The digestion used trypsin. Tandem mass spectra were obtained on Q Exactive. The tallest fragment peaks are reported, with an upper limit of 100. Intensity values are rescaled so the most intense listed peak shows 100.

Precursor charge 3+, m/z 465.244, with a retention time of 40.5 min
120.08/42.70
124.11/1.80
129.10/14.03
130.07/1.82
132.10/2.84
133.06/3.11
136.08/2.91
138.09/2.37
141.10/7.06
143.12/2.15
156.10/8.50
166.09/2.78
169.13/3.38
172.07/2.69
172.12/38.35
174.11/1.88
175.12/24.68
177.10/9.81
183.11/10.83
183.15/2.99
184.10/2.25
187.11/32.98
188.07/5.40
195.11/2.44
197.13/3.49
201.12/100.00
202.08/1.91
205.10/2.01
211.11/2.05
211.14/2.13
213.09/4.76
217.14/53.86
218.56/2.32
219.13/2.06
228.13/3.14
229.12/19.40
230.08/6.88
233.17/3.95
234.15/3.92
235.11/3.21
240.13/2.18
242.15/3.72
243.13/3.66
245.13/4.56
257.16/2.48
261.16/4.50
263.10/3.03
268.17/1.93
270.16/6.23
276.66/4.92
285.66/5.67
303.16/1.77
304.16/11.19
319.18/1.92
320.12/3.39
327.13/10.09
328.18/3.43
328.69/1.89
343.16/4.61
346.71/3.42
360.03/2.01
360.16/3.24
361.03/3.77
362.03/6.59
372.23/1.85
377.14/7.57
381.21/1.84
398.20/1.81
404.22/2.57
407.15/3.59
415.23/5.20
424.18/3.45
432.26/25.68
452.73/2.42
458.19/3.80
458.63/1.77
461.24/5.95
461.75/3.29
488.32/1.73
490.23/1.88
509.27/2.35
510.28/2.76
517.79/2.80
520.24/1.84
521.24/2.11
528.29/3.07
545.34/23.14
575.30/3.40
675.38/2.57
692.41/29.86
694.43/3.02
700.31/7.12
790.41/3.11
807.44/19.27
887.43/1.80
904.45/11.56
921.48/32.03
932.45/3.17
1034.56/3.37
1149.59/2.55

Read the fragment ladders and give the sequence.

The neutral mass is 1392.710 Da for the 3+ precursor at m/z 465.244.

Take water plus a proton (19.018) as the start and read the y series from the C-terminus:
y1 175.12: +156.10 = R
y2 304.16: +129.04 = E
y3 432.26: +128.10 = K
y4 545.34: +113.08 = L/I
y5 692.41: +147.07 = F
y6 807.44: +115.03 = D
y7 921.48: +114.04 = N
y8 1034.56: +113.08 = L/I
y9 1149.59: +115.03 = D
The whole peptide (MH+) lies 244.13 above the last y ion, matching a gap that could be F + P, or L/I + M

b series (read from the N-terminus; start 1.007, a proton):
b2 245.13: +244.12 = a gap that could be F + P, or L/I + M
b3 360.16: +115.03 = D

That gives {244.12}DLNDFLKER; these steps do not settle the rest. Any L could be I.

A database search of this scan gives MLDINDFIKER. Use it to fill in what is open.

ML weighs 244.125, for the gap of 244.12.
Peptide mass: 1392.707 Da (calculated).

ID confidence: 0.99
Identified fragments:
120.08	imm(F)
175.12	y_1+
201.12	internal-LD-CO
202.08	internal-ND-CO
217.14	a_2+
228.13	internal-IN
229.12	internal-LD
230.08	internal-ND
233.17	internal-FI-CO
235.11	internal-DF-CO
245.13	b_2+
261.16	internal-FI
263.10	internal-DF
304.16	y_2+
343.16	internal-DIN
346.71	y_5++
360.16	b_3+
377.14	internal-NDF
404.22	y_6++
415.23	y_3-NH3+
432.26	y_3+
452.73	y_7-NH3++
458.19	internal-DIND
461.24	y_7++
490.23	internal-INDF
509.27	y_8-NH3++
517.79	y_8++
545.34	y_4+
575.30	y_9++
675.38	y_5-NH3+
692.41	y_5+
790.41	y_6-NH3+
807.44	y_6+
904.45	y_7-NH3+
921.48	y_7+
1034.56	y_8+
1149.59	y_9+